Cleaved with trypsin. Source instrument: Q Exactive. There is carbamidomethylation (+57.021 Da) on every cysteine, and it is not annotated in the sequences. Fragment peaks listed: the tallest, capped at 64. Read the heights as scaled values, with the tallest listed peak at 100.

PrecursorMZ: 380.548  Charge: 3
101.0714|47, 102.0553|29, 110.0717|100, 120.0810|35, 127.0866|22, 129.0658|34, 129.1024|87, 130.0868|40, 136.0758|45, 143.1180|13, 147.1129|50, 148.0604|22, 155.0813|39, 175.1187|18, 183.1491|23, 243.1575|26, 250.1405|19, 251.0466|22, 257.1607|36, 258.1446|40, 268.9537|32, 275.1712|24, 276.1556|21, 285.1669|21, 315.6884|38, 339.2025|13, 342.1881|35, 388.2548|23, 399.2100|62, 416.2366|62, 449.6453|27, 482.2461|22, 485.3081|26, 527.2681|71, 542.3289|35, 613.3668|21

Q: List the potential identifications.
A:
#1 RQGGQAGPLQK	99%

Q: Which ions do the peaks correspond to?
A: 147.1129 (y_1) | 275.1712 (y_2) | 388.2548 (y_3) | 485.3081 (y_4) | 243.1575 (y_4(2+)) | 542.3289 (y_5) | 613.3668 (y_6) | 285.1669 (b_2) | 342.1881 (b_3) | 399.2100 (b_4) | 527.2681 (b_5) | 129.1024 (y_1-H2O) | 130.0868 (y_1-NH3) | 257.1607 (y_2-H2O) | 258.1446 (y_2-NH3) | 339.2025 (int(PLQ)) | 101.0714 (imm(Q))

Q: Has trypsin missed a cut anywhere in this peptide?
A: 1, after R1.

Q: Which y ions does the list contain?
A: y1, y2, y3, y4, y5 and y6.